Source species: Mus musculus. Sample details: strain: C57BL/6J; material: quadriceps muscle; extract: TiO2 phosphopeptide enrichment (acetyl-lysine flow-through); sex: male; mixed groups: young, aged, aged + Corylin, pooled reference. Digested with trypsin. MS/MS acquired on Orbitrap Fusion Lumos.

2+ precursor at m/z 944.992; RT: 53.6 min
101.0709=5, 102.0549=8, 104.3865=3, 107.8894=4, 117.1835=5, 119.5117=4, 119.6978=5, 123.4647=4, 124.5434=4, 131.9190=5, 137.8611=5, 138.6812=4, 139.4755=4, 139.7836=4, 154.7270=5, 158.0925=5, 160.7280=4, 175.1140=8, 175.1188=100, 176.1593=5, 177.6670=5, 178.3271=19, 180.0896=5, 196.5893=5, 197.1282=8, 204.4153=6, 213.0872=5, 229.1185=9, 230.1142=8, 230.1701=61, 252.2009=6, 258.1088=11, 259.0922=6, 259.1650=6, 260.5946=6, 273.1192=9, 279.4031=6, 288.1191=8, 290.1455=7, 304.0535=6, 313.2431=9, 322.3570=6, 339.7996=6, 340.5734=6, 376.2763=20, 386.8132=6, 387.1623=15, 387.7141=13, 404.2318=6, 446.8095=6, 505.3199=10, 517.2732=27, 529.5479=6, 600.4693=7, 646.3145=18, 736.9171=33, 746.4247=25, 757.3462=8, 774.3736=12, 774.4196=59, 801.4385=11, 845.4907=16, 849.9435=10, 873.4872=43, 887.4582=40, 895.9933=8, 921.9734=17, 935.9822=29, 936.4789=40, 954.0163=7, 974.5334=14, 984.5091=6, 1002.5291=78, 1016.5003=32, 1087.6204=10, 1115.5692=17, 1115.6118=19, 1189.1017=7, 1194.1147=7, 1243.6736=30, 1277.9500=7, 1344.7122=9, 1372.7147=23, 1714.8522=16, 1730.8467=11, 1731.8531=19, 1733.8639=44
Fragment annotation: 101.0709 is imm(Q) | 102.0549 is imm(E) | 158.0925 is y1-NH3 | 175.1188 is y1 | 229.1185 is int VE | 230.1142 is int QE-CO | 230.1701 is whole tag | 258.1088 is int QE | 273.1192 is y2-NH3 | 290.1455 is y2 | 387.1623 is y3-NH3 | 517.2732 is y4 | 646.3145 is y5 | 746.4247 is a4 | 757.3462 is y6-NH3 | 774.3736 is y6 | 774.4196 is b4 | 845.4907 is a5 | 873.4872 is b5 | 887.4582 is y7 | 935.9822 is prec-H2O++ | 936.4789 is prec-NH3++ | 974.5334 is a6 | 1002.5291 is b6 | 1016.5003 is y8 | 1087.6204 is a7 | 1115.5692 is y9 | 1115.6118 is b7 | 1243.6736 is b8 | 1344.7122 is a9 | 1372.7147 is b9
Call: [+229.1629]-TNEK[+72.0211]VELQELNDR (favoured)
Precursor neutral mass: 1887.969 Da